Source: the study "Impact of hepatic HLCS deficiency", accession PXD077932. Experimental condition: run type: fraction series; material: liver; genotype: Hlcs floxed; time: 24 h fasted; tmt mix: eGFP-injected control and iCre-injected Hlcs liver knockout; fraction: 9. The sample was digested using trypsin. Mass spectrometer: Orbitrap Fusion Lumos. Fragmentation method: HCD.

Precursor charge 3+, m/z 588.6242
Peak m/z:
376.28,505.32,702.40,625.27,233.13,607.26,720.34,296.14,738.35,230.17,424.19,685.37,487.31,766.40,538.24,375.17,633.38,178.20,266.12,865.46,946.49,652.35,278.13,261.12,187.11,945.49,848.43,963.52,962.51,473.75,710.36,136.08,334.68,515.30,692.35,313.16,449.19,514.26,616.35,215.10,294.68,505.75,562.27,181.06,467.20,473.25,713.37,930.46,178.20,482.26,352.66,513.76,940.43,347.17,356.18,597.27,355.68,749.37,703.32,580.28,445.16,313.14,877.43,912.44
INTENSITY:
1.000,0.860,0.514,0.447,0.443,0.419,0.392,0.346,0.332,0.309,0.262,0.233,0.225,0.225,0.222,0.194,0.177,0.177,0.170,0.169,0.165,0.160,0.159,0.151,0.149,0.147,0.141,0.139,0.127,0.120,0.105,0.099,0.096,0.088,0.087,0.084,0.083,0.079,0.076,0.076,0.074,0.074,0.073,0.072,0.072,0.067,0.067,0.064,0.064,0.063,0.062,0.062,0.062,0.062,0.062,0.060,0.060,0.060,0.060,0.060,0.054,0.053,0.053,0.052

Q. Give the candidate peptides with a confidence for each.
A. SAHQNSLPYNM[Oxidation]EK[TMT6plex]
Estimated confidence: very high

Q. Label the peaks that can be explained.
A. 136.08: imm(Y); 230.17: intact tag; 233.13: int(PY-CO); 261.12: int(PY); 266.12: int(HQ); 278.13: b3-H2O; 296.14: b3; 313.14: b6²⁺; 375.17: int(PYN); 376.28: y1; 424.19: b4; 467.20: int(HQNS); 487.31: y2-H2O; 505.32: y2; 513.76: y6²⁺; 514.26: y6²⁺ 13C; 538.24: b5; 597.27: a6; 607.26: b6-H2O; 625.27: b6; 652.35: y3; 702.40: y4-CH4SO; 710.36: a7; 720.34: b7-H2O; 738.35: b7; 749.37: y4-NH3; 766.40: y4; 865.46: y5-CH4SO; 912.44: y5-NH3; 962.51: y6-CH4SO; 963.52: y6-CH4SO 13C

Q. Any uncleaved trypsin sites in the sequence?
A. None were missed.

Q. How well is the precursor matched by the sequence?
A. The error is -0.2 ppm relative to the theoretical m/z of 588.6243.

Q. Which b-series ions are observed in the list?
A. b3, b4, b5, b6 and b7.